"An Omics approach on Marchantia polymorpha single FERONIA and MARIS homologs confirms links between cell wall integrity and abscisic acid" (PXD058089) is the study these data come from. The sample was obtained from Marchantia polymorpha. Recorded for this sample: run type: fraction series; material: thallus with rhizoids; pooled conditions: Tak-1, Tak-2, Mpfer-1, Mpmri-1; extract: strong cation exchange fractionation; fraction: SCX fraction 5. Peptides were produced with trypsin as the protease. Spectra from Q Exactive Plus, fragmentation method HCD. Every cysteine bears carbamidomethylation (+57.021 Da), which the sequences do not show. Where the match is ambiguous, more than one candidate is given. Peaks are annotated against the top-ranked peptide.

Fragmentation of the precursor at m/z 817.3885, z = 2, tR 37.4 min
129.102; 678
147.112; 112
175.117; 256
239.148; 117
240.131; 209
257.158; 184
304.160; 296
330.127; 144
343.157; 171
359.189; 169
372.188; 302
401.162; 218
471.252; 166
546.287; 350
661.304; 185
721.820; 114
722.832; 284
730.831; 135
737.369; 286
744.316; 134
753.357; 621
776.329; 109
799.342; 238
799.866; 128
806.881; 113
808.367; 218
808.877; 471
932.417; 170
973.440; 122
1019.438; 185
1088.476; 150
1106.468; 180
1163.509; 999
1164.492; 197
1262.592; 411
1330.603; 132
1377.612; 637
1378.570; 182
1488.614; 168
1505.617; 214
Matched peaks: 1163.509 is y11 | 1377.612 is y13 | 808.877 is precursor-NH3²⁺ | 1262.592 is y12 | 546.287 is y4 | 372.188 is b3 | 304.160 is y2 | 175.117 is y1 | 808.367 is precursor-H2O²⁺ | 240.131 is b2-NH3 | 661.304 is y5 | 1019.438 is y9 | 257.158 is b2 | 1106.468 is y10 | 343.157 is b7-NH3²⁺ | 932.417 is y8 | 1488.614 is y14-NH3 | 471.252 is b4 | 1088.476 is b11 | 330.127 is int. VDD | 744.316 is y14-H2O²⁺ | 1330.603 is b13 | 973.440 is b10 | 239.148 is b2-H2O | 721.820 is b14-NH3²⁺ | 776.329 is y6
Top candidate: KQDVGSSGVDDLEER (99%)
Modified residues: none
Chemical formula: C65H108N20O29
Precursor error: +2.0 ppm
Intensity explained: 65%
Bond coverage: 11 of 14
Stretches of unproven order: K1-Q2, G8-V9, L12-E13